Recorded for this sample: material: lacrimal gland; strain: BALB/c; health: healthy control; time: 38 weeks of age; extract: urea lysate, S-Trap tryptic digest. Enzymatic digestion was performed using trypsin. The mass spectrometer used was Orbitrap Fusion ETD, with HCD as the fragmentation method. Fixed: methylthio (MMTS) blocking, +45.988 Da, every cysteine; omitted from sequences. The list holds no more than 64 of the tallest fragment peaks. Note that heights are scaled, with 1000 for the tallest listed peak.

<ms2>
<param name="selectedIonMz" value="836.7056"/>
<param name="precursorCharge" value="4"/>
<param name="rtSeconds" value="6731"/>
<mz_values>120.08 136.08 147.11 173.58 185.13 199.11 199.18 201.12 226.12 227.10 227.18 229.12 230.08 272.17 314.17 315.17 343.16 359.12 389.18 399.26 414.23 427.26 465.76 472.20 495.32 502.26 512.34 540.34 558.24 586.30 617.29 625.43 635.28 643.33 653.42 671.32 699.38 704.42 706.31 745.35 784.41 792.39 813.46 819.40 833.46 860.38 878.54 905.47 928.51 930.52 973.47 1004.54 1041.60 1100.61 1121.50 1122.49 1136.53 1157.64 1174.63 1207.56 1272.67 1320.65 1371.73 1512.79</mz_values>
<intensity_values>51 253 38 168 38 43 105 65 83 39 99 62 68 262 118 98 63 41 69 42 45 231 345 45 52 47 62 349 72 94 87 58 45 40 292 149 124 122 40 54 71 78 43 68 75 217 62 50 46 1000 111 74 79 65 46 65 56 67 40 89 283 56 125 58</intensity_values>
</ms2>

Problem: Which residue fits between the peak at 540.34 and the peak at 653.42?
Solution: The gap comes to 113.08. The residue that fits is leucine or isoleucine (L/I), residue mass 113.08.

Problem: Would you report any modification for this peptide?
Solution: Yes (deamidation on N19).

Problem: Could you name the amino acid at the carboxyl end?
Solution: Lysine, symbol K.

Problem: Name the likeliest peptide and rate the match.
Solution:
1. ILAELLPQYLDQDLYAIVN[Deamidated]GGIPETTELLK - 98%

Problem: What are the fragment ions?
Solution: imm Y = 136.08 | y1 = 147.11 | internal-LA = 185.13 | internal-PE-CO = 199.11 | a2 = 199.18 | internal-LD-CO = 201.12 | internal-PQ = 226.12 | internal-PE = 227.10 | b2 = 227.18 | internal-LD = 229.12 | internal-N[Deamidated]GG = 230.08 | internal-LAE = 314.17 | internal-N[Deamidated]GGI = 343.16 | internal-DQD = 359.12 | internal-PQY = 389.18 | a4 = 399.26 | b4 = 427.26 | y8^2 = 465.76 | internal-LDQD = 472.20 | internal-LPQY = 502.26 | a5 = 512.34 | b5 = 540.34 | internal-PETTE = 558.24 | internal-PQYLD = 617.29 | a6 = 625.43 | b6 = 653.42 | internal-PETTEL = 671.32 | y6 = 704.42 | internal-PQYLDQ = 745.35 | y7 = 833.46 | b8 = 878.54 | y8 = 930.52 | b9 = 1041.60 | y11 = 1157.64 | y12 = 1272.67 | y13 = 1371.73 | b13 = 1512.79

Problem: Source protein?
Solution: Aldehyde dehydrogenase family 3 member A2 (Aldh3a2, P47740), residues 146 to 175; number of other genes with the same peptide: 2.